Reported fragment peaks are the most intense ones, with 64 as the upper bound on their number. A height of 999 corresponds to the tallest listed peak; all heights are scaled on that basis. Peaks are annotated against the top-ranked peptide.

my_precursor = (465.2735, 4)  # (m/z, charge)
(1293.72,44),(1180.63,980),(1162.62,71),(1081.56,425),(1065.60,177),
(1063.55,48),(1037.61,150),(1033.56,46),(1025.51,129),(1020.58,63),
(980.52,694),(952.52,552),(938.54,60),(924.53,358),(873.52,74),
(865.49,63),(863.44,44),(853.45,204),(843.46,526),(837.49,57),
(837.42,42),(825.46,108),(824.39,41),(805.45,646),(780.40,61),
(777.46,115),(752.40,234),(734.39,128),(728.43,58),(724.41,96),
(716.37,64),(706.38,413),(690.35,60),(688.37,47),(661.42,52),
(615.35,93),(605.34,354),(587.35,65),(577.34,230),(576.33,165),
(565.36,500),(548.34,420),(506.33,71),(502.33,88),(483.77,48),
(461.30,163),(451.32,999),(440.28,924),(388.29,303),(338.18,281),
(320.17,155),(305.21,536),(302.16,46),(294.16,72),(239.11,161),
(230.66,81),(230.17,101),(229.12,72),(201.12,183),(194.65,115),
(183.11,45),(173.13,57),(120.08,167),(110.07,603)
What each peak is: y1+ = 451.32; b7+ = 1180.63; b4+ = 805.45; imm(H) = 110.07; b5+ = 952.52; intact tag = 305.21; y2+ = 565.36; y2-NH3+ = 548.34; a5+ = 924.53; b6+ = 1065.60; imm(F) = 120.08; a6+ = 1037.61; a4+ = 777.46; b7-H2O+ = 1162.62; y3-NH3+ = 661.42; b8+ = 1293.72
Match: [TMTpro]-VTHYFIDLNK[TMTpro]
Probability: 0.99
Formula: C75[13C]14H138N16[15N]4O22; Matched intensity: 45%; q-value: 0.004; Precursor neutral mass: 1857.065 Da; Residues whose order the peaks leave open: V1-Y4

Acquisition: In terms of species, the sample is from Rattus norvegicus. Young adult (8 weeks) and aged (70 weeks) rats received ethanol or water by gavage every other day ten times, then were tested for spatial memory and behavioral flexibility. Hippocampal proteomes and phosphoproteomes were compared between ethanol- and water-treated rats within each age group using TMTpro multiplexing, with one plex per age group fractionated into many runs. Enzymatic digestion was performed using trypsin. Mass spectrometer: Q Exactive HF.